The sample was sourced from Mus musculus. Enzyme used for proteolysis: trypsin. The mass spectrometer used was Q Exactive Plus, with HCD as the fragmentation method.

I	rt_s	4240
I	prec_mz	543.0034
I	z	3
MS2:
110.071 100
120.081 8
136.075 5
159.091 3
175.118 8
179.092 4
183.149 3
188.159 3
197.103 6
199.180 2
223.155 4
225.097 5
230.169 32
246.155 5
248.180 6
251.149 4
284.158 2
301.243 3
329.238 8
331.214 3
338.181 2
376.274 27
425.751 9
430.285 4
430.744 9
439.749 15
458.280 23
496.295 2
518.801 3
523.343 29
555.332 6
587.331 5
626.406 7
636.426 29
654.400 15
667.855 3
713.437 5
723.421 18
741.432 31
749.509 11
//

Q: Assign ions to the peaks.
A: 376.27 y1 +K(tmt), 523.34 y2 +F, 636.43 y3 +L, 749.51 y4 +L, 329.24 b1 +(tmt)-V, 458.28 b2 +E, 555.33 b3 +P, 654.40 b4 +V, 741.43 b5 +S, 439.75 b6++ +H, 496.30 b7++ +L, 723.42 b5-H2O, 430.74 b6-H2O++, 301.24 a1, 430.29 a2, 626.41 a4, 713.44 a5, 197.10 internal-SH-CO, 223.16 internal-HL-CO, 225.10 internal-SH, 251.15 internal-HL, 284.16 internal-PVS, 338.18 internal-SHL, 110.07 imm(H), 120.08 imm(F), 230.17 whole tag

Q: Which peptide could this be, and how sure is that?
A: (tmt)-VEPVSHLLFK(tmt) - 0.99

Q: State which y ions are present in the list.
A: y1, y2, y3 and y4.

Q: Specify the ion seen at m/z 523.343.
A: m/z 523.343 is identified as y2, representing the last 2 residues (FK), charge 1+.